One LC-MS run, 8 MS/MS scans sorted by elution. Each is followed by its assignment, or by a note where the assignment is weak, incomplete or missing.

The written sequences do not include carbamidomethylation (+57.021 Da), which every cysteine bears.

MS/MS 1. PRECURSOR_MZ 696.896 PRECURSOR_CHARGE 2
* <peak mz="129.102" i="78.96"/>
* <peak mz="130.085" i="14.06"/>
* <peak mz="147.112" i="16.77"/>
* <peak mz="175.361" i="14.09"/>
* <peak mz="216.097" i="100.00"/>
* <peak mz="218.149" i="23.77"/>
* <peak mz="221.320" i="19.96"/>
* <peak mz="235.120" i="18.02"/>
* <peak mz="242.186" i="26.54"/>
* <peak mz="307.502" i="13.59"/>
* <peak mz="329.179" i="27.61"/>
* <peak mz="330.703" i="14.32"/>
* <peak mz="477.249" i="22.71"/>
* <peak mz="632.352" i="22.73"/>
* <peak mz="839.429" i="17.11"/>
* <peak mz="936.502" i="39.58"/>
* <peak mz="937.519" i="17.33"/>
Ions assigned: 129.102: y(1)-H2O+ | 130.085: y(1)-NH3+ | 147.112: y(1)+ | 216.097: b(2)+ | 218.149: y(2)+ | 242.186: internal LK | 329.179: b(3)+ | 936.502: y(8)+
Putative peptide: SQLKPHEIIEAK
Conf.: 0.90

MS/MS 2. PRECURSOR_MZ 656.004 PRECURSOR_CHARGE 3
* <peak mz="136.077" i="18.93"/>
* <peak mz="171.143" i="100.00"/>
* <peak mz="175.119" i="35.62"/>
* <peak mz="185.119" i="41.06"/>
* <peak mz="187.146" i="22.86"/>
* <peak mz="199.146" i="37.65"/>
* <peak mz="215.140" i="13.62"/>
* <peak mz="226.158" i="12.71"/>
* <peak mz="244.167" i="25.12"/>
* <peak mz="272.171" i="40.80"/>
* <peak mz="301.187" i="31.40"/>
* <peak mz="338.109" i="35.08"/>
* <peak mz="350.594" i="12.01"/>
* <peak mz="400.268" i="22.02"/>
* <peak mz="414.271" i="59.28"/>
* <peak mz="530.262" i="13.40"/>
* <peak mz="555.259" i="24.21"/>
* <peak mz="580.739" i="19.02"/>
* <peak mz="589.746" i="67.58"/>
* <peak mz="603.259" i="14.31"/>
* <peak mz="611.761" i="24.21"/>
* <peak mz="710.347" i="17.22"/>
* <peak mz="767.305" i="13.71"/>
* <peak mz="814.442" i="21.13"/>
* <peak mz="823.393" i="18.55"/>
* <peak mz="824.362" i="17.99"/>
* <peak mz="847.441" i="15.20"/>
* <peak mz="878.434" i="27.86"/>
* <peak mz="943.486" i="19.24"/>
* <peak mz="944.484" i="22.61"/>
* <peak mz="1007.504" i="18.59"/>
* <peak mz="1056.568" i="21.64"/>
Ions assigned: 175.119: y(1)+ | 199.146: b(2)+ | 272.171: y(2)+ | 400.268: y(3)+ | 814.442: y(7)-CH4SO+ | 878.434: y(7)+ | 943.486: y(8)-CH4SO+ | 944.484: y(8)-CH4SO+ M+1 | 1056.568: y(9)-CH4SO+
Putative peptide: VVITATNM[Oxidation]LETM[Oxidation]TEKPR
Conf.: 0.90

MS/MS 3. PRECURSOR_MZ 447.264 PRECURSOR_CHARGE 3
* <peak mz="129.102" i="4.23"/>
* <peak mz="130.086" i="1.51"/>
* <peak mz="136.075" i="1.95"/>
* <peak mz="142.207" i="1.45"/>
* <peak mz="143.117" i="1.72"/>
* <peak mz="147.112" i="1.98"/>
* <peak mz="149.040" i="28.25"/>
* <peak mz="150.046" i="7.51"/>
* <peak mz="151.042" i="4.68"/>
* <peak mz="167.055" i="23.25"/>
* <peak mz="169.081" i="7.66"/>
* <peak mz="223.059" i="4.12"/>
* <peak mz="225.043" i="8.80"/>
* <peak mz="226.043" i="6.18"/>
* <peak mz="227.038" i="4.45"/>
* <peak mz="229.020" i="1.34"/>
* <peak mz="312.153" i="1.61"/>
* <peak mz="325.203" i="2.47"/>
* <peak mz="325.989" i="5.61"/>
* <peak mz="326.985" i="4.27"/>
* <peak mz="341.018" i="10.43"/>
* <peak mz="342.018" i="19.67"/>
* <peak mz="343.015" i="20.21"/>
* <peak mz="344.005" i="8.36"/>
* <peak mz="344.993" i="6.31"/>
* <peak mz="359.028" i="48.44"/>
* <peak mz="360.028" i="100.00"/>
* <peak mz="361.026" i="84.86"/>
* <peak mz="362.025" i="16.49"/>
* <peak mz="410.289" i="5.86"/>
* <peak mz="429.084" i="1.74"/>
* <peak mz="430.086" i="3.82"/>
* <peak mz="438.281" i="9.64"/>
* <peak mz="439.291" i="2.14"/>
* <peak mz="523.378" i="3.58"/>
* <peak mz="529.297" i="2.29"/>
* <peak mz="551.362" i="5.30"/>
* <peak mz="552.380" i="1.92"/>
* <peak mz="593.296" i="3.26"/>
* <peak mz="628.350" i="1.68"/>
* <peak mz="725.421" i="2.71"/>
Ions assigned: 129.102: y(1)-H2O+ | 130.086: y(1)-NH3+ | 147.112: y(1)+ | 325.203: b(3)+ | 410.289: a(4)+ | 438.281: b(4)+ | 529.297: y(5)-CH4SO+ | 551.362: b(5)+ | 593.296: y(5)+ | 725.421: y(7)-CH4SO+
Putative peptide: RPAILPVVM[Oxidation]EAK
Conf.: 0.90

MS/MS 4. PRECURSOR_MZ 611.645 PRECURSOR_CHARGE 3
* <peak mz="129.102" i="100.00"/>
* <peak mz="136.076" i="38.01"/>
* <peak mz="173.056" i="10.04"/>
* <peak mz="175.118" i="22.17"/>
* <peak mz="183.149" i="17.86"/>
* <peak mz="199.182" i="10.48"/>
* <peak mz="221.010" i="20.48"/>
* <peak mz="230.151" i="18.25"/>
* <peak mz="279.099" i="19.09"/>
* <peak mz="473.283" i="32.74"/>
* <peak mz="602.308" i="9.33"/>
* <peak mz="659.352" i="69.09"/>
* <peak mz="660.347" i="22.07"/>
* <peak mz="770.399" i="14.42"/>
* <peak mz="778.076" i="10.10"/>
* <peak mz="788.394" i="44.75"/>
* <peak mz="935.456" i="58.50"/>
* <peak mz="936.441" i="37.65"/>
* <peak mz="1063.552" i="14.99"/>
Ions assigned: 136.076: immonium Y | 175.118: y(1)+ | 230.151: internal TK | 279.099: internal YD | 473.283: y(5)+ | 659.352: y(7)+ | 788.394: y(8)+ | 935.456: y(9)+ | 1063.552: y(10)+
Putative peptide: KVYDYTKFEGEGAAVR
Conf.: 0.90

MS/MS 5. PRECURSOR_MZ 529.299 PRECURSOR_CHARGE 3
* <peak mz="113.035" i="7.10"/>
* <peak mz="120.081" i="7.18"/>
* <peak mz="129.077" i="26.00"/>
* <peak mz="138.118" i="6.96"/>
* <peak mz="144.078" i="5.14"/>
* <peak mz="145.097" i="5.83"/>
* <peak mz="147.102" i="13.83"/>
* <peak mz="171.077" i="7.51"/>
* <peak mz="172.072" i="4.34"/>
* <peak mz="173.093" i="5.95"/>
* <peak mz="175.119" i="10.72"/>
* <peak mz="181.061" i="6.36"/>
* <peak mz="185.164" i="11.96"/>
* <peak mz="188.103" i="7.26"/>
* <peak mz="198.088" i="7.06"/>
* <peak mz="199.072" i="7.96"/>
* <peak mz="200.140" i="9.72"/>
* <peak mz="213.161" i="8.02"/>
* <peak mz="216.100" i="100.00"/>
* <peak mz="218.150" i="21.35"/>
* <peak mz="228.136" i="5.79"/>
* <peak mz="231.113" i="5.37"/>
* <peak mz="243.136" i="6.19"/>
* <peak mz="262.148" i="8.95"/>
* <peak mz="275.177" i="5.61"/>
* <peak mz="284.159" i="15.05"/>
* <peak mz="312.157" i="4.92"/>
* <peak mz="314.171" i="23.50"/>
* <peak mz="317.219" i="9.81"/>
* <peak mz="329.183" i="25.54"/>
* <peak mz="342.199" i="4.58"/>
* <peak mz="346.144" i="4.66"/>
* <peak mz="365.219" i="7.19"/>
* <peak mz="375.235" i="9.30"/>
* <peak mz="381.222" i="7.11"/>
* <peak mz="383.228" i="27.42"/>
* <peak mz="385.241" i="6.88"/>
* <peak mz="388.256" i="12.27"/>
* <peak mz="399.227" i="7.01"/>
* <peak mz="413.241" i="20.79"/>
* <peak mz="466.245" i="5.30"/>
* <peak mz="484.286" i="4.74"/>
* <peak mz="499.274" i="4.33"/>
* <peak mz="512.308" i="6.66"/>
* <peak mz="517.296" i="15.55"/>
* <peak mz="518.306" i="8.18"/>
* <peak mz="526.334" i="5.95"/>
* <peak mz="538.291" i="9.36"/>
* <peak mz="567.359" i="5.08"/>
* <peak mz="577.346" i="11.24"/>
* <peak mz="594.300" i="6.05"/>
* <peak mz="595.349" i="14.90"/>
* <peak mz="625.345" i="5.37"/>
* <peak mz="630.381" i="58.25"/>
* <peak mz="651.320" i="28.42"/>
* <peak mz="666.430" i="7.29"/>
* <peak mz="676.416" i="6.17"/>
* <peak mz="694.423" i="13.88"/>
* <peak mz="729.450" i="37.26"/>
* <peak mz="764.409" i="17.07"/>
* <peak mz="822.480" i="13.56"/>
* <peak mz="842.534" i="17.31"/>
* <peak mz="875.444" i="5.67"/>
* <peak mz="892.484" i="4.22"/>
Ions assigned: 175.119: y(1)+ | 243.136: b(2)+ | 381.222: b(3)-H2O+ | 466.245: y(3)+ | 567.359: a(5)+ | 577.346: b(5)-H2O+ | 594.300: y(4)+ | 595.349: b(5)+ | 651.320: y(5)+ | 666.430: a(6)+ | 676.416: b(6)-H2O+ | 694.423: b(6)+ | 764.409: y(6)+ | 822.480: b(7)+ | 875.444: y(7)-NH3+
Putative peptide: ELRPVVQLGQQYR
Conf.: 0.99
Looks chimeric with: TNLVIEAVAK, 2+, precursor 529.32. Ions: 216.100: b(2)+ | 218.150: y(2)+ | 317.219: y(3)+ | 329.183: b(3)+ | 388.256: y(4)+ | 517.296: y(5)+ | 630.381: y(6)+ | 729.450: y(7)+ | 842.534: y(8)+

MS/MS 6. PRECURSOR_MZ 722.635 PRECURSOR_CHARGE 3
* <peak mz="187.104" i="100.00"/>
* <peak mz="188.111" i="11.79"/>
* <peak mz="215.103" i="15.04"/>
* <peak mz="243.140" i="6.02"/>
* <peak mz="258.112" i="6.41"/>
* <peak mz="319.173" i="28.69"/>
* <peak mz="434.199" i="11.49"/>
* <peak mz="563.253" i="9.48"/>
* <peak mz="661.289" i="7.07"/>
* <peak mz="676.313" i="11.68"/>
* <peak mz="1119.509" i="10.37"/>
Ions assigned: 215.103: b(2)+ | 319.173: y(3)+ | 434.199: y(4)+ | 676.313: y(6)+
Putative peptide: DVEGAFYHM[Oxidation]NYM[Oxidation]LEDGSR
Conf.: 0.60
Other possibilities: something unlisted, probability 0.40

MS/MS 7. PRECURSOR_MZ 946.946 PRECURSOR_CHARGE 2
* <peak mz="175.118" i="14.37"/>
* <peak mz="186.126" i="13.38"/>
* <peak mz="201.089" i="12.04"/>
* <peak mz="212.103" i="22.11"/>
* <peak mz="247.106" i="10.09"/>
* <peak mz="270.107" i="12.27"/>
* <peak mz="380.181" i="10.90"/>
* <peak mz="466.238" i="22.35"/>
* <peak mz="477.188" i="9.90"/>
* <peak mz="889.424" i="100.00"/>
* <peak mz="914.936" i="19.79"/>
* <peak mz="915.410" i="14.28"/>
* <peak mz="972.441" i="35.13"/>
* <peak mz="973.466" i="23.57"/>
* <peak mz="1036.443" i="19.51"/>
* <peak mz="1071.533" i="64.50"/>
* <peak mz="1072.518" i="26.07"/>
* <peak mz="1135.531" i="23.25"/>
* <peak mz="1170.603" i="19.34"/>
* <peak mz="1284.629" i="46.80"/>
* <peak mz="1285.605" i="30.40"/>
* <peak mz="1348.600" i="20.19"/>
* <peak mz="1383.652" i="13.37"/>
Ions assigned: 175.118: y(1)+ | 212.103: b(3)-H2O+ | 466.238: y(4)+ | 889.424: y(7)+ | 914.936: precursor-CH4SO++ | 1036.443: y(8)+ | 1135.531: y(9)+ | 1284.629: y(11)-CH4SO+
Putative peptide: ASAESVNVVM[Oxidation]PYYGYAR
Conf.: 0.90

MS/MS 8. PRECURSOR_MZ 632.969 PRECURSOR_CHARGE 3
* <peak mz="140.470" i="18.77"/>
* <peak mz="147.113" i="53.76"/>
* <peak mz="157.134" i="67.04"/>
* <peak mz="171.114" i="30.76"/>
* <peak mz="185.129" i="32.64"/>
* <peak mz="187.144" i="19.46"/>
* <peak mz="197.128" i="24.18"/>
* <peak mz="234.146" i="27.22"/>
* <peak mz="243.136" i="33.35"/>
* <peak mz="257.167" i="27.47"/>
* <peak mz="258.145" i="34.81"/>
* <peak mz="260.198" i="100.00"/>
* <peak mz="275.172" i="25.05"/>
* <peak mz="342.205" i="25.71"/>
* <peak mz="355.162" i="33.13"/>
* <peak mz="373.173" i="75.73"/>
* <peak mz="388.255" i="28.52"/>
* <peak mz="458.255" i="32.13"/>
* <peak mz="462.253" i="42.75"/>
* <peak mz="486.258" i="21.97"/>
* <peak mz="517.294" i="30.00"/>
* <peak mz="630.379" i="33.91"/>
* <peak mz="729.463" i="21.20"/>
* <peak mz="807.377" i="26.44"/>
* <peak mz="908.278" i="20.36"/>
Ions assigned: 147.113: y(1)+ | 157.134: a(2)+ | 185.129: b(2)+ | 258.145: y(2)-NH3+ | 275.172: y(2)+ | 342.205: internal EVL | 388.255: y(3)+ | 517.294: y(4)+ | 630.379: y(5)+ | 729.463: y(6)+
Putative peptide: ALTECSTM[Oxidation]EEVLELQK
Conf.: 0.90

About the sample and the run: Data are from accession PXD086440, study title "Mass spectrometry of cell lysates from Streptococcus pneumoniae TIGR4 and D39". The study's record names Streptococcus pneumoniae TIGR4 and Streptococcus pneumoniae D39. Experimental condition: strain: TIGR4; genotype: wild type; material: cell lysate; extract: size-exclusion fractions 4-5, >10 kDa, SDS-PAGE band. The digest was prepared with trypsin. Spectrometer: Q Exactive HF.